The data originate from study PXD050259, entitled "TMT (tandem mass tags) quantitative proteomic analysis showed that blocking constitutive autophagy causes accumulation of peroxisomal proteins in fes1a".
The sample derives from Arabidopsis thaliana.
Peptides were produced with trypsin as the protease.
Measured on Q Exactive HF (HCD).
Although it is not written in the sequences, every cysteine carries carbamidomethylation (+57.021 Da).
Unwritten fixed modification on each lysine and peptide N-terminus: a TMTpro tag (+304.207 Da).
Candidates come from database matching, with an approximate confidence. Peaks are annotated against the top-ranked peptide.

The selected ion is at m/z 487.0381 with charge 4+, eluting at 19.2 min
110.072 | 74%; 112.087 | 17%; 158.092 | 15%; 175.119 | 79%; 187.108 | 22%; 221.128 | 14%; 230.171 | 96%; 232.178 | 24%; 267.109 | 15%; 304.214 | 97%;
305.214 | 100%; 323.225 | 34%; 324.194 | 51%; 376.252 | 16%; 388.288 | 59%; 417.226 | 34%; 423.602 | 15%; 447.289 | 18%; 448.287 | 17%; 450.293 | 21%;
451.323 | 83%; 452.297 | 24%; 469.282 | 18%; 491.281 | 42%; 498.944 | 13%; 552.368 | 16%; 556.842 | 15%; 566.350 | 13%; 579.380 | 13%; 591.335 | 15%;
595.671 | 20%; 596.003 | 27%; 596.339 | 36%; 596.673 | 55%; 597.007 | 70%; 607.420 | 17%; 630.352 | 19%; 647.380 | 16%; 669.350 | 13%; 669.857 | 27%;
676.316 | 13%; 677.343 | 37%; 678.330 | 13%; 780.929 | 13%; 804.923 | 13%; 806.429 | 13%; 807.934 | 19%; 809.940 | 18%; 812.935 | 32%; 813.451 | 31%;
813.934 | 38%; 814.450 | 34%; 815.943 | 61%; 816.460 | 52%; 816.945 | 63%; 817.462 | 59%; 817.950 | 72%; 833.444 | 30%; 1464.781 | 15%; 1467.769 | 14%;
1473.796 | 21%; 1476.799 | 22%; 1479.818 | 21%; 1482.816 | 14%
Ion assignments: 112.087 is immonium R-17, 305.214 is intact tag, 324.194 is b3(2+), 417.226 is b5(2+), 451.323 is y1, 498.944 is b8(3+), 566.350 is y2, 630.352 is b3-17, 647.380 is b3, 833.444 is b5, 1476.799 is b8-18
Hits:
1) RADADKNDK [90%]
Formula: C64[13C]21H144N18[15N]6O26 | Theoretical neutral mass: 1944.1210 Da | Bonds covered: 4 of 8 | Measured neutral mass: 1944.123 Da | Order taken from the database: R1-D3, A4-D5, K6-N7